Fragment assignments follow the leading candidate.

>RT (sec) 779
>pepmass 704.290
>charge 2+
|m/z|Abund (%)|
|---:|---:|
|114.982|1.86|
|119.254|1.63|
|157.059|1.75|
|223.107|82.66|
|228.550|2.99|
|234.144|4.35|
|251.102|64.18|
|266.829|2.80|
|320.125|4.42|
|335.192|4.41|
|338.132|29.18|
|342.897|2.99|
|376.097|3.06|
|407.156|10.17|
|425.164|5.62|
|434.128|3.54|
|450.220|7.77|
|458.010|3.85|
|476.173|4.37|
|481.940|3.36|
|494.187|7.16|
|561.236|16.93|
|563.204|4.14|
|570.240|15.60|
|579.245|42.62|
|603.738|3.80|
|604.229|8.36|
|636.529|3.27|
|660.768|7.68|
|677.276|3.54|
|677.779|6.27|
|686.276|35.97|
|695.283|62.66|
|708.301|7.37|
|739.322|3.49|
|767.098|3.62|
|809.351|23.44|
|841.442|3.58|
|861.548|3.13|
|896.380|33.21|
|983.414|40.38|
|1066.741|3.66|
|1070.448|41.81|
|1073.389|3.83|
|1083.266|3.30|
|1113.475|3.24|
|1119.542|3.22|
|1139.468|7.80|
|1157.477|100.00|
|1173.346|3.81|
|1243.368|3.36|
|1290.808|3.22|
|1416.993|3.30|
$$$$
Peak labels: 1157.477 y11, 223.107 a2, 251.102 b2, 695.283 p-H2O++, 579.245 y11++, 1070.448 y10, 983.414 y9, 896.380 y8, 338.132 b3, 809.351 y7, 570.240 y11-H2O++, 407.156 b4-H2O, 1139.468 y11-H2O, 450.220 y4, 660.768 y12++, 708.301 y6, 494.187 b5-H2O, 425.164 b4, 320.125 b3-H2O, 335.192 y3, 234.144 y2, 1073.389 b10
Candidates:
  SYSSSSTEEDTSK: very high
Modified residues: none
Chemical formula: C55H86N14O29
Calculated mass: 1406.5685 Da
Backbone bonds with an ion: 10 of 12

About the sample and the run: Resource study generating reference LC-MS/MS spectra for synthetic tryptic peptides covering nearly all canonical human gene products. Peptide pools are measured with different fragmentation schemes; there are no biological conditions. Sample details: run type: standard. Spectra were acquired by HCD fragmentation. These are synthetic peptides, not a digest.